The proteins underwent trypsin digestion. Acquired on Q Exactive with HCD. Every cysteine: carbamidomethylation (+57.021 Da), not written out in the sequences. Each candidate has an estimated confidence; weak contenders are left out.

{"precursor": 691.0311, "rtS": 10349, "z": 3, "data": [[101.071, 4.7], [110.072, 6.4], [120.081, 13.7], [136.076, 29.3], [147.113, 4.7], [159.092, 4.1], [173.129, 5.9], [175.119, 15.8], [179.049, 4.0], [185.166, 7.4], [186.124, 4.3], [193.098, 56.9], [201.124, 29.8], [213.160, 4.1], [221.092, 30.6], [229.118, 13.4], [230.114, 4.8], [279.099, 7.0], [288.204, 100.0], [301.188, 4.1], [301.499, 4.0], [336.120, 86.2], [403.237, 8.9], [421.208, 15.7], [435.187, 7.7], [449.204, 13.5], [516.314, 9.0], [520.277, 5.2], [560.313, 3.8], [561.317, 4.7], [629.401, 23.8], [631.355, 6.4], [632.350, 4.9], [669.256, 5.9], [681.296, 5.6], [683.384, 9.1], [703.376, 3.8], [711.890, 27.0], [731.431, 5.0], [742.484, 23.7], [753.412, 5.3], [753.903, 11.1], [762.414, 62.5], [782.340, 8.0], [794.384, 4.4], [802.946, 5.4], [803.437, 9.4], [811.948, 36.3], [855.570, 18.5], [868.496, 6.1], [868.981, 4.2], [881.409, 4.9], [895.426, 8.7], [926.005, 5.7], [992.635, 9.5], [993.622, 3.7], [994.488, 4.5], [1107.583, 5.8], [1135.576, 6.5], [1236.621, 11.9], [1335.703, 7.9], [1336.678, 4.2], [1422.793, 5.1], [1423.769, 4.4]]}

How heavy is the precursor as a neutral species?
M = (m/z − 1.00728) × 3 = 2070.071 Da.

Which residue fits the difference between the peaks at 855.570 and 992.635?
The gap amounts to 137.065; the matching residue is histidine (H) at residue mass 137.059.

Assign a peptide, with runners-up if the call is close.
GYDIVTGGSDNHLILLDLR
Match probability: 99%

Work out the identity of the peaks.
ion	m/z
y2	288.204
b3	336.120
y14++	762.414
a2	193.098
y15++	811.948
b2	221.092
int VT	201.124
immonium Y	136.076
y13++	711.890
y5	629.401
y6	742.484
y7	855.570
y1	175.119
a4	421.208
b4	449.204
int DI	229.118
y14-NH3++	753.903
y8	992.635
y15-NH3++	803.437
y12++	683.384
y4	516.314
int IV-CO	185.166
int YD	279.099
immonium H	110.072
y16++	868.496
int VT-CO	173.129
y17++	926.005
y15-H2O++	802.946
y14-H2O++	753.412
int IV	213.160
y13-NH3++	703.376